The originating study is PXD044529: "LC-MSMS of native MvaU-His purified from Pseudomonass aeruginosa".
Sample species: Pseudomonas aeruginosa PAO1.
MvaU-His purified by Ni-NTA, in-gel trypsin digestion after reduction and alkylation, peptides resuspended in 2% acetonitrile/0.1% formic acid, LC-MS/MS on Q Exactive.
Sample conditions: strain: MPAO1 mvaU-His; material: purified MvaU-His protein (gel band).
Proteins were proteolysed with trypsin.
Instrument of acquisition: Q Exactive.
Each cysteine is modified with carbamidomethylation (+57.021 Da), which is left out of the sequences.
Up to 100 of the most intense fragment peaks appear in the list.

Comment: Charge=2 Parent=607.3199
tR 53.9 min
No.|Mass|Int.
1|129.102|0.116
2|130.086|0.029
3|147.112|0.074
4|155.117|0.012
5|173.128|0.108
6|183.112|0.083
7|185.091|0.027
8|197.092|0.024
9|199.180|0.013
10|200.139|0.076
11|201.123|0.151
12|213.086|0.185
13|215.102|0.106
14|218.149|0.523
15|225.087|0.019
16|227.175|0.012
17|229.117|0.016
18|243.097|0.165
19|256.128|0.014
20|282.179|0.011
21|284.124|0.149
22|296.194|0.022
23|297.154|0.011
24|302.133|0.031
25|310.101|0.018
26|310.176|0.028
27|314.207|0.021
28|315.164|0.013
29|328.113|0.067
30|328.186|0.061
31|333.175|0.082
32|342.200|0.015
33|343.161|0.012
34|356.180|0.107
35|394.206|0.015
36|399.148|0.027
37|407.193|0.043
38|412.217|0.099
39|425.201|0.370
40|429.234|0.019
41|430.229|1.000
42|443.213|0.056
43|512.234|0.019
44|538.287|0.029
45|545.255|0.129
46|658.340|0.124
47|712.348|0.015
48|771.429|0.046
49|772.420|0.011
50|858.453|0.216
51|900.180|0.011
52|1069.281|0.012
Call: [+27.9949]-DVISLLDPDAK, high
Modified residues: formylation on the N-terminus | Elemental formula: C53H88N12O20 | Calculated mass: 1212.6238 Da | Mass error: +1.2 ppm | Explained intensity: 90% | Bonds covered: 9 of 10 | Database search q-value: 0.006 | Organism: Pseudomonas aeruginosa | Stretches of unproven order: D1-V2
Peak assignments:
430.23  y4
218.15  y2
425.20  b4-H2O
858.45  y8
213.09  internal-DP
243.10  b2
201.12  y2-NH3
284.12  internal-PDA
545.26  y5
658.34  y6
129.10  y1-H2O
356.18  b3
215.10  a2
412.22  y4-H2O
333.18  y3
200.14  y2-H2O
147.11  y1
328.11  internal-DPD
328.19  a3
443.21  b4
771.43  y7
130.09  y1-NH3
538.29  b5-H2O
399.15  internal-DPDA
185.09  internal-DP-CO
296.19  internal-ISL-H2O
314.21  internal-ISL
429.23  internal-SLLD
225.09  b2-H2O
229.12  internal-LD
342.20  internal-LLD
315.16  y3-H2O
199.18  internal-LL-CO
227.18  internal-LL